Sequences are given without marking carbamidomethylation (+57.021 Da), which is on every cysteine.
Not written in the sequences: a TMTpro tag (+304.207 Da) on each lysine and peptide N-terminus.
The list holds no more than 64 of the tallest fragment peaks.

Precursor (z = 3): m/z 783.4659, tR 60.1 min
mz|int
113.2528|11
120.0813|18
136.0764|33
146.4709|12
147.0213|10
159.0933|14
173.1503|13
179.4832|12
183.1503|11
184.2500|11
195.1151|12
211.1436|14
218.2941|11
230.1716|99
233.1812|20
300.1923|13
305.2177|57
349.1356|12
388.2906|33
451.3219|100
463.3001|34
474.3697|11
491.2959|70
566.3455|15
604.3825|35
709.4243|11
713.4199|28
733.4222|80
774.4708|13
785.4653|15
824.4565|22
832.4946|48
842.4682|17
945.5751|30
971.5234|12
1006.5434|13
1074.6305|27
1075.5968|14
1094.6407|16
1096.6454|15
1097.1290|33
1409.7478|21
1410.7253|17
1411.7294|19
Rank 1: WLEVLEKEFDK - 99%
Modified residues: only the fixed ones
Elemental formula: C92[13C]21H177N17[15N]6O29
Matched intensity: 54%
Backbone bonds with an ion: 10 of 10
Protein match: Golgi-associated PDZ and coiled-coil motif-containing protein (Gopc, Q8BH60)
Location: 34-44
Species: Mus musculus
Precursor neutral mass: 2347.376 Da
Peak identities: 120.0813 F immonium; 159.0933 W immonium; 305.2177 tag ion; 451.3219 y(1)+; 463.3001 a(1)+; 491.2959 b(1)+; 566.3455 y(2)+; 604.3825 b(2)+; 709.4243 int(KEF); 713.4199 y(3)+; 733.4222 b(3)+; 824.4565 y(4)-H2O+; 832.4946 b(4)+; 842.4682 y(4)+; 945.5751 b(5)+; 1074.6305 b(6)+

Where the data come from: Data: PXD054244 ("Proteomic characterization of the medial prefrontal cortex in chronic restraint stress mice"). Organism of origin: Mus musculus. The sample: material: medial prefrontal cortex. Digestion: trypsin. The instrument used was Orbitrap Fusion Lumos.